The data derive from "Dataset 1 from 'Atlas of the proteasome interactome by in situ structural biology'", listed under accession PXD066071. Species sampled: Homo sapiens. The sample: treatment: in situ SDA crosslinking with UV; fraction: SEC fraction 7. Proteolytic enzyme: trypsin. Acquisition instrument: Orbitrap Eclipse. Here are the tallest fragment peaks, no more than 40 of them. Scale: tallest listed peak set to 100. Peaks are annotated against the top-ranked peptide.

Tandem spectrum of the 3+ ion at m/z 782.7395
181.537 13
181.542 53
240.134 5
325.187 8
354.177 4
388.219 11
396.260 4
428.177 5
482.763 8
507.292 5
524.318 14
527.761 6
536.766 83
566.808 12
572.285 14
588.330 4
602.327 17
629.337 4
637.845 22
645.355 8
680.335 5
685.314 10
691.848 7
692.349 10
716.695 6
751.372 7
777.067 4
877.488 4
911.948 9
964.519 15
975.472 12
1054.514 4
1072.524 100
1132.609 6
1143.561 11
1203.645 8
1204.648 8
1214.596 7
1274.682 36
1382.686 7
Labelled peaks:
388.219,y4
645.355,y6
975.472,y10
1072.524,y11
536.766,y11^2
1143.561,y12
572.285,y12^2
1214.596,y13
1382.686,y15
691.848,y15^2
911.948,y19^2
396.260,b4
524.318,b5
877.488,b8
964.519,b9
482.763,b9^2
1132.609,b11
566.808,b11^2
1203.645,b12
602.327,b12^2
1274.682,b13
637.845,b13^2
1054.514,y11-18
527.761,y11-18^2
507.292,b5-17
629.337,b13-17^2
777.067,parent-17^3
240.134,int(PAA)
325.187,int(PVQ)
354.177,int(QPQ)
428.177,int(PGGTD)
692.349,y15^2+i
1204.648,b12+i
Top candidate: KAPVQPQQSPAAAPGGTDEKPSGK (very likely)
Modifications: none | Formula: C100H164N30O35 | Calculated mass: 2345.1975 Da | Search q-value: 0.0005 | Protein match: 26S proteasome non-ATPase regulatory subunit 2 (PSMD2, Q13200) | Location: 8-31 | Organism: Homo sapiens | Cleavage: one end was not made by the enzyme | Order taken from the database: K1-V4, P6-Q8, P10-A11, G15-D18, E19-K20, P21-K24